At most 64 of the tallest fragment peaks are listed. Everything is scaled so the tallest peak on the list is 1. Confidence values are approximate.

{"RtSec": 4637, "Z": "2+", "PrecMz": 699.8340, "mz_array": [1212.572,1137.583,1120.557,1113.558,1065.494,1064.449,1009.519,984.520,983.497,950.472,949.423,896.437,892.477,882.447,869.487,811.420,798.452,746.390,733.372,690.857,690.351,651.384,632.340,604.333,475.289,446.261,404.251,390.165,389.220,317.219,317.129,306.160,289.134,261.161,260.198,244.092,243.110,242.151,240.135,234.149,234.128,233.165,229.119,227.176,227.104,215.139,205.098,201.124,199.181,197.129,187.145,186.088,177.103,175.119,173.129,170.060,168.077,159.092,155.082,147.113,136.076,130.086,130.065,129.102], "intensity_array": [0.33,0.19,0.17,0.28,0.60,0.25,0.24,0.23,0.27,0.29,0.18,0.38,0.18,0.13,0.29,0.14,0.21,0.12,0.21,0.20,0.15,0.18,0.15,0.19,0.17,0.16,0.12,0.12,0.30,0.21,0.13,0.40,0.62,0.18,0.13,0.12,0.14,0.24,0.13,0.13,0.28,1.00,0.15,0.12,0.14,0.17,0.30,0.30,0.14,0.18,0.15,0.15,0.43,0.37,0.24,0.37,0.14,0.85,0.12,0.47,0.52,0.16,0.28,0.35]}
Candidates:
- WFDGFNWEGLK (0.99)
Mods: none
Molecular formula: C69H87N15O17
Calculated monoisotopic mass: 1397.6404 Da
Cleavages seen: 9 of 10
Measured neutral mass: 1397.653 Da
Peak identities: 129.10: y1-H2O; 130.09: y1-NH3; 147.11: y1; 159.09: imm W; 260.20: y2; 306.16: a2; 317.22: y3; 446.26: y4; 632.34: y5; 746.39: y6; 950.47: y8; 1065.49: y9; 1212.57: y10

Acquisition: The peptides result from digestion with trypsin. The spectra were recorded on Orbitrap Fusion Lumos.